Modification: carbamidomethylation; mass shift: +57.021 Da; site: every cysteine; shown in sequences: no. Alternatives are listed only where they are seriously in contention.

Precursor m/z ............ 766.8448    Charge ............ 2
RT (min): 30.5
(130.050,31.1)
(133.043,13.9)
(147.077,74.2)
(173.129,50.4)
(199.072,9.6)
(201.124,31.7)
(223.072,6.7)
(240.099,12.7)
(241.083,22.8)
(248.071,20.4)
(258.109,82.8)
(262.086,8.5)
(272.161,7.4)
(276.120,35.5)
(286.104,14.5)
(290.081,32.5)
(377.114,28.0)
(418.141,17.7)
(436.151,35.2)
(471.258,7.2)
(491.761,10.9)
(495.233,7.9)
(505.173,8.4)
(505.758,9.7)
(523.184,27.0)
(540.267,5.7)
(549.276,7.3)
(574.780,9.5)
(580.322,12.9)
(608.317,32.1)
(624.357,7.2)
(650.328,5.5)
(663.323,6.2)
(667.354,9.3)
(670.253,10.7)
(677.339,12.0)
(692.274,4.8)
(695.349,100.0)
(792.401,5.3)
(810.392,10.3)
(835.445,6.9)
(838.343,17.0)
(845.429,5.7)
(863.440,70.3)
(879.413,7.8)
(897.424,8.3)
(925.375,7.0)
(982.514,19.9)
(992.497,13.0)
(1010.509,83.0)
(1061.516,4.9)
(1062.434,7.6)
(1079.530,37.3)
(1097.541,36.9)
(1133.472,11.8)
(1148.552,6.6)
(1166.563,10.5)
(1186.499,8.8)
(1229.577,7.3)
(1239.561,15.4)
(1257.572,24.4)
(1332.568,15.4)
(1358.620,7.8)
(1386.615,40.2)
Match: SIAQAHSPAFSCEQ
Probability: 0.99
Close rivals: none
Mods: only the fixed ones | Chemical formula: C64H97N19O23S | Calculated monoisotopic mass: 1531.6725 Da | Error: +1.6 ppm | Intensity explained: 87% | Backbone bonds with an ion: 12 of 13 | Species: Homo sapiens | Neutral mass: 1531.675 Da
Identified fragments: 130.050 -> y1-NH3, 133.043 -> immonium C(cam), 147.077 -> y1, 173.129 -> a2, 201.124 -> b2, 248.071 -> int(SC), 258.109 -> y2-H2O, 262.086 -> int(CE-CO), 272.161 -> b3, 276.120 -> y2, 290.081 -> int(CE), 377.114 -> int(SCE), 418.141 -> y3-H2O, 436.151 -> y3, 471.258 -> b5, 505.173 -> y4-H2O, 505.758 -> b10++, 523.184 -> y4, 540.267 -> b11-H2O++, 549.276 -> b11++, 580.322 -> a6, 608.317 -> b6, 667.354 -> a7, 670.253 -> y5, 677.339 -> b7-H2O, 692.274 -> int(PAFSCE), 695.349 -> b7, 792.401 -> b8, 835.445 -> a9, 838.343 -> y7, 845.429 -> b9-H2O, 863.440 -> b9, 925.375 -> y8, 982.514 -> a10, 992.497 -> b10-H2O, 1010.509 -> b10, 1062.434 -> y9, 1079.530 -> b11-H2O, 1097.541 -> b11, 1133.472 -> y10, 1229.577 -> a12, 1239.561 -> b12-H2O, 1257.572 -> b12, 1332.568 -> y12, 1358.620 -> a13, 1386.615 -> b13

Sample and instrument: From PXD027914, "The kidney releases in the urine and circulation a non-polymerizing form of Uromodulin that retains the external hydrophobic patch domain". The sample derives from Homo sapiens. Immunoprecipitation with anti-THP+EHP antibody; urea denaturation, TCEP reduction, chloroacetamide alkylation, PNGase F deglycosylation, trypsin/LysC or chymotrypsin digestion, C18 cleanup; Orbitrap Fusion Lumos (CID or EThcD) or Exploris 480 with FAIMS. Conditions of this sample: method: Orbitrap Fusion Lumos, chymotrypsin digest, EThcD. Proteolysis: chymotrypsin. How were the ions fragmented? By HCD.